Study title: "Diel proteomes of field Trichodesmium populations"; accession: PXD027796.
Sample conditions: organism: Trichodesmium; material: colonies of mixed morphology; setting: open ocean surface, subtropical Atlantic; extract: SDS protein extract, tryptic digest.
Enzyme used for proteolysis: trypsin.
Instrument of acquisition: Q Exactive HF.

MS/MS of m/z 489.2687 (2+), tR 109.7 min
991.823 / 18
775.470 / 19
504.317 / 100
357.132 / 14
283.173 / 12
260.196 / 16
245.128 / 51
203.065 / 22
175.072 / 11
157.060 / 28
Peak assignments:
  260.196 y2+
  504.317 y4+
  775.470 y7+
  203.065 b2+
  175.072 a2+
  245.128 internal PF
Likeliest peptide: SDATVPFIK (confidence 90%)
Modifications: none
Monoisotopic mass: 976.5229 Da
Precursor mass error: -0.1 ppm
Share of listed intensity explained: 75%
Residues the ladder does not order: S1-D2, A3-V5, P6-F7, I8-K9